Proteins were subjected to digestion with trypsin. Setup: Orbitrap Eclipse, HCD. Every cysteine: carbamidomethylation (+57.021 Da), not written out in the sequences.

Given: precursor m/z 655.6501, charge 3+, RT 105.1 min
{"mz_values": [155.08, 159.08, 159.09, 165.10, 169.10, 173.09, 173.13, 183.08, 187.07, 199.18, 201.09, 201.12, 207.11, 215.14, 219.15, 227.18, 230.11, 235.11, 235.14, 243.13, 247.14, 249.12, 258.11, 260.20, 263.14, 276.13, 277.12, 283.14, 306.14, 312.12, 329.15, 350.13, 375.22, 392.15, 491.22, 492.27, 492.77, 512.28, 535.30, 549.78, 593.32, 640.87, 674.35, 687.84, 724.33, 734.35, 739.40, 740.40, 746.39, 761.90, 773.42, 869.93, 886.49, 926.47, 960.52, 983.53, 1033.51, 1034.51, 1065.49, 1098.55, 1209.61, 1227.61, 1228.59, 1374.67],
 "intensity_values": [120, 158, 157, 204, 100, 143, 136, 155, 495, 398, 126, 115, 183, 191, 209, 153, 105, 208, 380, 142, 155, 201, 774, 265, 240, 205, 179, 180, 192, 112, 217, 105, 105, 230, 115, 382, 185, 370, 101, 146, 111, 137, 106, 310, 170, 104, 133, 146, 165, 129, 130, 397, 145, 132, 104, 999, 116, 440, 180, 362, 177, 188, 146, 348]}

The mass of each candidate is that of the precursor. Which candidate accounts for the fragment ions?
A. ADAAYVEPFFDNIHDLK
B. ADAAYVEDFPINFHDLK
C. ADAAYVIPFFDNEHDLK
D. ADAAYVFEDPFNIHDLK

The answer is ADAAYVFEDPFNIHDLK, option D.

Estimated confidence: 99%
Peak assignments: 159.08 -> a2, 187.07 -> b2, 207.11 -> AY-CO internal, 219.15 -> VF-CO internal, 230.11 -> a3, 235.11 -> AY internal, 235.14 -> YV-CO internal, 247.14 -> VF internal, 249.12 -> FE-CO internal, 258.11 -> b3, 260.20 -> y2, 263.14 -> YV internal, 277.12 -> FE internal, 306.14 -> AAY internal, 329.15 -> b4, 375.22 -> y3, 392.15 -> FED internal, 491.22 -> VFED internal, 492.27 -> y8²⁺, 512.28 -> y4, 549.78 -> y9²⁺, 687.84 -> y11²⁺, 739.40 -> y6, 886.49 -> y7, 983.53 -> y8, 1098.55 -> y9, 1227.61 -> y10, 1374.67 -> y11